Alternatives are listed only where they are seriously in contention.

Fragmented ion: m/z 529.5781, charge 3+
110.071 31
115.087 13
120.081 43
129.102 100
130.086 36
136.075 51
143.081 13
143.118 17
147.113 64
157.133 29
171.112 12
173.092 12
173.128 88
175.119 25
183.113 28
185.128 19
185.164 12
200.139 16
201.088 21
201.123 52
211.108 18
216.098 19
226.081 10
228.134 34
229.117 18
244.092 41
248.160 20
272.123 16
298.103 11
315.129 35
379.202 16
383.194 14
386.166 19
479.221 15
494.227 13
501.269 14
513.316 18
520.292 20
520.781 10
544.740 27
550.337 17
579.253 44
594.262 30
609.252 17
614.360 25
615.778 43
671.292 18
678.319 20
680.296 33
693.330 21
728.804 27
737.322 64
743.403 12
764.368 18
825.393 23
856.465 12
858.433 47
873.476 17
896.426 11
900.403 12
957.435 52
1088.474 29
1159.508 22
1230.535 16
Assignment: INEAAMGYKDDMTK
Confidence: 0.99
PTMs: none; Elemental formula: C66H107N17O24S2; Precursor mass error: +0.5 ppm
Fragment ions: 129.102 (y1-H2O), 737.322 (y13^2+), 147.113 (y1), 957.435 (y8), 136.075 (Imm-Y), 615.778 (y11^2+), 130.086 (y1-NH3), 315.129 (int(NEA)), 228.134 (b2), 680.296 (y12^2+), 1088.474 (y9), 728.804 (y13-NH3^2+), 544.740 (y9^2+), 1159.508 (y10), 248.160 (y2), 386.166 (int(NEAA)), 211.108 (b2-NH3), 671.292 (y12-H2O^2+), 609.252 (y5), 379.202 (y3), 200.139 (a2), 1230.535 (y11), 272.123 (int(EAA)), 479.221 (y8^2+), 494.227 (y4), 900.403 (y7)

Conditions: Proteins were digested with trypsin.